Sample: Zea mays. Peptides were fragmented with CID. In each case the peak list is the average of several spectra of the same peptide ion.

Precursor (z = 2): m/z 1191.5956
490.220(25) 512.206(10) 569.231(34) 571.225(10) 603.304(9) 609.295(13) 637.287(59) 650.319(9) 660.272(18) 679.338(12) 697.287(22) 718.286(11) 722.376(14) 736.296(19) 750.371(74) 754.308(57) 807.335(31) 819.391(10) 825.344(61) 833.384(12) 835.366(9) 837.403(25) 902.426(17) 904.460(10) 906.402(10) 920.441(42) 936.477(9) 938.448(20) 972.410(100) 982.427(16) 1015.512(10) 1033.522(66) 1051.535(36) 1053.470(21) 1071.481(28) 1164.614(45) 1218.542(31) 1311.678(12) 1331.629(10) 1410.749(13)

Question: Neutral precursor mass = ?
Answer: 2381.177 Da, which is the difference m/z − 1.00728 multiplied by 2.

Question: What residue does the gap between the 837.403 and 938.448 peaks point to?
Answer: The two peaks differ by 101.045; this matches threonine (T), residue mass 101.048.

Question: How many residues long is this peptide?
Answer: 23 amino acid residues.

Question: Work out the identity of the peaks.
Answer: y10 (972.410); b7 (750.371); b10-H2O (1033.522); y9 (825.344); b6 (637.287); y8 (754.308); b11 (1164.614); b9-H2O (920.441); b10 (1051.535); y6 (569.231); y9-H2O (807.335); y12 (1218.542); y11 (1071.481); b5 (490.220); b8 (837.403); y7 (697.287); y11-H2O (1053.470); b9 (938.448); y8-H2O (736.296); a7 (722.376); a6 (609.295); b13 (1410.749); b12 (1311.678); y5 (512.206); y13 (1331.629); b8-H2O (819.391)

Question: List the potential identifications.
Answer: {"AAFAEFISTLIFVFAGQGSGMAF": "99%"}